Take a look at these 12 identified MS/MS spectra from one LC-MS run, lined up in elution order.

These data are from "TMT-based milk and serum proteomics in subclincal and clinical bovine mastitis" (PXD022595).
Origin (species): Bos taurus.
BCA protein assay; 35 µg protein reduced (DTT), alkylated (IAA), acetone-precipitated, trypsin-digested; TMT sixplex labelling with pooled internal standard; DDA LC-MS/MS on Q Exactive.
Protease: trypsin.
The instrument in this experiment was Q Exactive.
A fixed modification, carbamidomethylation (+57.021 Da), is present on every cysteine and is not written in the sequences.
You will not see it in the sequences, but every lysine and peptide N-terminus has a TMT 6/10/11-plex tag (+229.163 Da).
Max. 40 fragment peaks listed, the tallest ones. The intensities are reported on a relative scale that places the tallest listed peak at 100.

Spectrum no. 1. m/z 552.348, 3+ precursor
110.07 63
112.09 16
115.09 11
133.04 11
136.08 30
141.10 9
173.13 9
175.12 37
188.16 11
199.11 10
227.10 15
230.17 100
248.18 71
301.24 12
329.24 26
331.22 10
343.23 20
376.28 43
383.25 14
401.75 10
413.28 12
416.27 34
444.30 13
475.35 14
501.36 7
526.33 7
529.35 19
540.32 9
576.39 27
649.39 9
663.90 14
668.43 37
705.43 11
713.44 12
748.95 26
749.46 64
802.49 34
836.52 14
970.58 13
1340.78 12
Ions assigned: 376.28 y1, 475.35 y2, 576.39 y3, 705.43 y4, 802.49 y5, 401.75 y5²⁺, 970.58 y7, 663.90 y10²⁺, 329.24 b1, 416.27 b2, 529.35 b3, 343.23 b4²⁺, 540.32 b8²⁺, 668.43 b4-NH3, 383.25 b5-NH3²⁺, 836.52 b6-NH3, 301.24 a1, 501.36 a3, 112.09 imm. R-NH3, 230.17 intact tag
Match: VSIRPAPETVK
Certainty: 0.99
Modifications: only the fixed ones
Source protein: Complement C3 (C3, Q2UVX4)

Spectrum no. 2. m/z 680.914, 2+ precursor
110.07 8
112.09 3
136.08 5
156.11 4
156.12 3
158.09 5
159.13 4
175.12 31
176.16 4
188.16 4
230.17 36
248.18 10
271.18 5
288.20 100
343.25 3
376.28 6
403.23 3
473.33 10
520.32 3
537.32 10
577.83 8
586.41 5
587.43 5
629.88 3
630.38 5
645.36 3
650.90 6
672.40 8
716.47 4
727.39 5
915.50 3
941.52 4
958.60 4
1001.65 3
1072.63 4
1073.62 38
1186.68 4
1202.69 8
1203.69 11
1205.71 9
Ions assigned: 175.12 y1, 288.20 y2, 403.23 y3, 645.36 y5, 587.43 b1, 716.47 b2, 958.60 b4, 1073.62 b5, 537.32 b5²⁺, 158.09 y1-NH3, 271.18 y2-NH3, 672.40 prec-NH3²⁺, 112.09 imm. R-NH3, 230.17 intact tag
Match: KELEDLR
Certainty: 0.98
Modifications: only the fixed ones

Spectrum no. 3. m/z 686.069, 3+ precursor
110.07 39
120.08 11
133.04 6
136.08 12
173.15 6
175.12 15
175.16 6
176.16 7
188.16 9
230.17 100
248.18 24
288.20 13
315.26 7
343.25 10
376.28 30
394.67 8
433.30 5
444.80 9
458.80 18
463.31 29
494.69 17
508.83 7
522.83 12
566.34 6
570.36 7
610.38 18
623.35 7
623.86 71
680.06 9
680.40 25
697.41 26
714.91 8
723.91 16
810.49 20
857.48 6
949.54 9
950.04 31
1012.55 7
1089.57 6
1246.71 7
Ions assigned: 376.28 y1, 463.31 y2, 610.38 y3, 697.41 y4, 810.49 y5, 1012.55 y7, 857.48 y11²⁺, 343.25 b1, 458.80 b4²⁺, 522.83 b5²⁺, 566.34 b6²⁺, 1246.71 b7, 623.86 b7²⁺, 680.40 b8²⁺, 723.91 b9²⁺, 714.91 b9-H2O²⁺, 315.26 a1, 680.06 prec-H2O³⁺, 120.08 imm. F, 230.17 intact tag
Match: IKSEQSDLSFSK
Certainty: 0.99
Modifications: only the fixed ones

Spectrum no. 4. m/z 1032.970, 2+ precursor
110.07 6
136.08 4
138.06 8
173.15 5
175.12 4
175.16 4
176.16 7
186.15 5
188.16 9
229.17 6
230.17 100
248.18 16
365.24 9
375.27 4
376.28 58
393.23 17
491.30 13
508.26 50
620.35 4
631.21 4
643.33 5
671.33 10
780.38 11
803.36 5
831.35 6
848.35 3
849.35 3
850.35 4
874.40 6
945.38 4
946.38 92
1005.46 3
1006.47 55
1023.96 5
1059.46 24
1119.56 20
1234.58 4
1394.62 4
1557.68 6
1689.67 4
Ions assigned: 376.28 y1, 491.30 y2, 620.35 y3, 780.38 y4, 1006.47 y6, 1119.56 y7, 1234.58 y8, 1394.62 y9, 1557.68 y10, 393.23 b1, 508.26 b2, 671.33 b3, 831.35 b4, 946.38 b5, 1059.46 b6, 1689.67 b11, 365.24 a1, 643.33 a3, 803.36 a4, 1023.96 prec-H2O²⁺, 631.21 int(PECED), 136.08 imm. Y, 230.17 intact tag
Match: YDYCDIPECEDK
Certainty: 0.99
Modifications: only the fixed ones
Source protein: Plasminogen (PLG, P06868)

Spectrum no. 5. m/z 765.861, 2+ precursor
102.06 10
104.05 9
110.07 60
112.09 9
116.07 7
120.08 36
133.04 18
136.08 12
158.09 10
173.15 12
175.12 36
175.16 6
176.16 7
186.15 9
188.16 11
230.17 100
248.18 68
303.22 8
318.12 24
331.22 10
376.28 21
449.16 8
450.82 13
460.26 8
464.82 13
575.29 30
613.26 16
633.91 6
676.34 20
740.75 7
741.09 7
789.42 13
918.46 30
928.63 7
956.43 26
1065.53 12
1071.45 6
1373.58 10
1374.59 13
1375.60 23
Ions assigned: 175.12 y1, 613.26 y4, 956.43 y7, 1071.45 y8, 331.22 b1, 460.26 b2, 575.29 b3, 676.34 b4, 789.42 b5, 918.46 b6, 1065.53 b7, 158.09 y1-NH3, 318.12 y2-NH3, 449.16 y3-NH3, 303.22 a1, 102.06 imm. E, 104.05 imm. M, 112.09 imm. R-NH3, 120.08 imm. F, 133.04 imm. C(cam), 230.17 intact tag
Match: TEDTIEFMCR
Certainty: 0.99
Modifications: only the fixed ones
Source protein: Complement factor H (CFH, A0AAA9S431)

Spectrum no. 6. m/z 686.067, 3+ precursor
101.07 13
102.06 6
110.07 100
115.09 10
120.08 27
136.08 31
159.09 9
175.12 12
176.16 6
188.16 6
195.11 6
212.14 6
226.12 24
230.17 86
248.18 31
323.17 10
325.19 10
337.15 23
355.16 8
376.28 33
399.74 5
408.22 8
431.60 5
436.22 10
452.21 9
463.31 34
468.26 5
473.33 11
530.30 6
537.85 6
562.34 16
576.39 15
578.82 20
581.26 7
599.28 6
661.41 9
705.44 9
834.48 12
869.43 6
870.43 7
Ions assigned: 376.28 y1, 562.34 y3, 661.41 y4, 399.74 y5²⁺, 102.06 imm. E, 110.07 imm. H, 230.17 intact tag
Match: SLSGM(+15.99)LTLPLHVGEK
Certainty: 0.90
Modifications: oxidation on M5
Source protein: Protein HP-20 homolog (Q2KIT0)

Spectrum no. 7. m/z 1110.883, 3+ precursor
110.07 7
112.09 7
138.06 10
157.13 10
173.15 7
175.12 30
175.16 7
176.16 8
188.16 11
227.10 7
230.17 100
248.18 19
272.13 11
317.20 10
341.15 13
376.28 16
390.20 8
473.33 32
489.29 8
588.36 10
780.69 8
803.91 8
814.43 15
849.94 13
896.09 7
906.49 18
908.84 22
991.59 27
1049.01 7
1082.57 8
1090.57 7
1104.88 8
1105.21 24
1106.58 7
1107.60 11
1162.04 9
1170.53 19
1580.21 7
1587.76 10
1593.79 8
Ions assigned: 175.12 y1, 991.59 y8, 1593.79 y13, 1049.01 y17²⁺, 1162.04 y19²⁺, 390.20 b1, 803.91 b9²⁺, 1170.53 b15²⁺, 272.13 y2-NH3, 1104.88 prec-H2O³⁺, 1105.21 prec-NH3³⁺, 112.09 imm. R-NH3, 230.17 intact tag
Match: CCTKPESERMPCTEDYLSLILNR
Certainty: 0.90
Modifications: only the fixed ones
Source protein: Albumin (ALB, P02769)

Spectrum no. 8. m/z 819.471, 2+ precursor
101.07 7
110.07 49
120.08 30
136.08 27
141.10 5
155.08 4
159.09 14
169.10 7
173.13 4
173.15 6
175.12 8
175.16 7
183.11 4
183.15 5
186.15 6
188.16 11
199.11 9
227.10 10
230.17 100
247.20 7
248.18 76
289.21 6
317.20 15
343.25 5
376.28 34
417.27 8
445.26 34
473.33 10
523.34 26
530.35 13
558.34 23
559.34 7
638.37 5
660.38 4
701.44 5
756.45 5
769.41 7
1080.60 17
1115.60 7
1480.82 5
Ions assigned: 376.28 y1, 523.34 y2, 638.37 y3, 769.41 y4, 1080.60 y7, 317.20 b1, 445.26 b2, 558.34 b3, 756.45 b5, 1115.60 b8, 289.21 a1, 417.27 a2, 530.35 a3, 101.07 imm. Q, 120.08 imm. F, 230.17 intact tag
Match: SQLPTIMDFK
Certainty: 0.99
Modifications: only the fixed ones
Source protein: Apolipoprotein B (APOB, E1BNR0)

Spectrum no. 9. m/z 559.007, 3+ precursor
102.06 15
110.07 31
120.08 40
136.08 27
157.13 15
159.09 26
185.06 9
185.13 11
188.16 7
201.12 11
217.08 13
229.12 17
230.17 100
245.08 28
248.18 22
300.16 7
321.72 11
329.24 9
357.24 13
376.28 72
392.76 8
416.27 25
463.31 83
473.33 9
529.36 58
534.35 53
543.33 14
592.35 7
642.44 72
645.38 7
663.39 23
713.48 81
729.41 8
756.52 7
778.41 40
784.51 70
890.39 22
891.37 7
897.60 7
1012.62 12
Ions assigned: 376.28 y1, 463.31 y2, 534.35 y3, 663.39 y4, 778.41 y5, 329.24 b1, 416.27 b2, 529.36 b3, 642.44 b4, 713.48 b5, 784.51 b6, 897.60 b7, 1012.62 b8, 645.38 y4-H2O, 756.52 a6, 157.13 int(LA-CO), 185.13 int(LA), 201.12 int(SI), 217.08 int(DE-CO), 229.12 int(ID), 245.08 int(DE), 300.16 int(AID), 102.06 imm. E, 230.17 intact tag
Match: VSILAAIDEASK
Certainty: 0.99
Modifications: only the fixed ones
Source protein: Apolipoprotein A-I (APOA1, P15497)

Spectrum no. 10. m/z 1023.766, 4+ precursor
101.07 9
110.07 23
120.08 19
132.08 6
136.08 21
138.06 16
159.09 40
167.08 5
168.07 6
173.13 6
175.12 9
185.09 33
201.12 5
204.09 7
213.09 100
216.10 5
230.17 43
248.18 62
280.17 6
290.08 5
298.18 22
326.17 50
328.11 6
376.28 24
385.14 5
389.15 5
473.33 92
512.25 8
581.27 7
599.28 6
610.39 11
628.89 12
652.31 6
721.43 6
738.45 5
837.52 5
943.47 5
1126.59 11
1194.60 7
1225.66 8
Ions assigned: 376.28 y1, 473.33 y2, 610.39 y3, 738.45 y4, 837.52 y5, 1126.59 y7, 1225.66 y8, 943.47 y14²⁺, 721.43 y4-NH3, 280.17 int(LPS-H2O), 298.18 int(LPS), 328.11 int(PDD), 385.14 int(GPDD), 389.15 int(VCE), 101.07 imm. Q, 110.07 imm. H, 120.08 imm. F, 136.08 imm. Y, 159.09 imm. W, 230.17 intact tag
Match: DGLWSASSQVVLPSSSTFQGPDDYLVCEVQHPK
Certainty: 0.90
Modifications: only the fixed ones

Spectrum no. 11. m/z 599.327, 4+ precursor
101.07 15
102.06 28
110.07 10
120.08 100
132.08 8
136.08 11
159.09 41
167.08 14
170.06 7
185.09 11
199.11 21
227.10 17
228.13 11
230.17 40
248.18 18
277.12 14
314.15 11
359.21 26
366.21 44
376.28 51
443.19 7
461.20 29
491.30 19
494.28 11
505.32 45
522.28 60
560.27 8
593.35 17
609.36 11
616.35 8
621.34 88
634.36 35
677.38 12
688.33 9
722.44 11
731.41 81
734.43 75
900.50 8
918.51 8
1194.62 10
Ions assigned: 376.28 y1, 505.32 y2, 634.36 y3, 731.41 y4, 366.21 y4²⁺, 359.21 b1, 522.28 b2, 621.34 b3, 734.43 b4, 918.51 b6, 1194.62 b8, 616.35 y3-H2O, 900.50 b6-H2O, 494.28 a2, 593.35 a3, 167.08 int(PS-H2O), 185.09 int(PS), 199.11 int(EP-CO), 227.10 int(EP), 228.13 int(VQ), 277.12 int(FE), 461.20 int(PSFE), 560.27 int(PSFEV), 688.33 int(PSFEVQ), 101.07 imm. Q, 102.06 imm. E, 120.08 imm. F, 136.08 imm. Y, 230.17 intact tag
Match: EYVLPSFEVQLEPEEK
Certainty: 0.99
Modifications: only the fixed ones
Source protein: Complement C3 (C3, Q2UVX4)

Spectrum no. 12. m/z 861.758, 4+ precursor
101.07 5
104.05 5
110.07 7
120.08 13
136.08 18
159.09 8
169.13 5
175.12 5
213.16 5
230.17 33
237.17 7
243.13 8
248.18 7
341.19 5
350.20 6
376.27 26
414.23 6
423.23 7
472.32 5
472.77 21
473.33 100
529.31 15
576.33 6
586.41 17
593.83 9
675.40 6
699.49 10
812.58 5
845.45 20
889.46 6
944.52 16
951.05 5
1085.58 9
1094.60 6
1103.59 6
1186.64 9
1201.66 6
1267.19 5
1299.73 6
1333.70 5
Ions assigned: 376.27 y1, 473.33 y2, 237.17 y2²⁺, 586.41 y3, 699.49 y4, 812.58 y5, 845.45 b6, 944.52 b7, 1186.64 b9, 1299.73 b10, 1094.60 b16²⁺, 1201.66 b18²⁺, 1267.19 b19²⁺, 1085.58 b16-H2O²⁺, 213.16 int(VL), 243.13 int(LE), 889.46 int(PFKGDD), 101.07 imm. Q, 104.05 imm. M, 120.08 imm. F, 230.17 intact tag
Match: VAESTQVLELPFKGDDITMVLILPK
Certainty: 0.99
Modifications: only the fixed ones
Source protein: Antithrombin-III (SERPINC1, P41361)